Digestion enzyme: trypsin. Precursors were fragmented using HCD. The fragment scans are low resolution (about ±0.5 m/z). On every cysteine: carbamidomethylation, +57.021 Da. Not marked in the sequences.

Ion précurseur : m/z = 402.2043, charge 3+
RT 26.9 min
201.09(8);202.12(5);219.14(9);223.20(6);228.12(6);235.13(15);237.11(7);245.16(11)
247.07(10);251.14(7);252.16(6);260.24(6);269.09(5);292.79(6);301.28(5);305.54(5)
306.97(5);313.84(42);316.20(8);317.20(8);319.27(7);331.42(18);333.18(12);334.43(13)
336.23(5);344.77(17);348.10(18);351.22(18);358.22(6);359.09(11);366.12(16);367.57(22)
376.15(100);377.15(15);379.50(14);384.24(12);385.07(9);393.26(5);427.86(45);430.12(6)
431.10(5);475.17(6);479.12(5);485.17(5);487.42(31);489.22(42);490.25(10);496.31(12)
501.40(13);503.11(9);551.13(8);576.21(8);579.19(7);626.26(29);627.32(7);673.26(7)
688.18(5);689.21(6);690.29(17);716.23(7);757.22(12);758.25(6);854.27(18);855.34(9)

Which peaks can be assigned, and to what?
y5 2+ or y2-NH3 245.16
y6 2+ 313.84
y3 319.27
y9 3+ 331.42
b3-H2O 333.18
b3 351.22
y4-NH3 or b6 2+ 359.09
y4 376.15
y4 isotope 377.15
y7 2+ 379.50
y8 2+ 427.86
b4-H2O 430.12
y9-H2O 2+ 487.42
y5 489.22
y5 isotope 490.25
y9 2+ 496.31
b5 579.19
y6 626.26
y6 isotope 627.32
b6 716.23
y7 757.22
y7 isotope 758.25
y8 854.27
y8 isotope 855.34

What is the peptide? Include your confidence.
NVHPMHIGGSR [very strong, 99%]

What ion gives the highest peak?
m/z 376.15, ion y4, the last 4 residues (GGSR), charge 1+.

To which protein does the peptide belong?
UPF0173 metal-dependent hydrolase YtkL (ytkL, Q795U4), residues 84 to 94.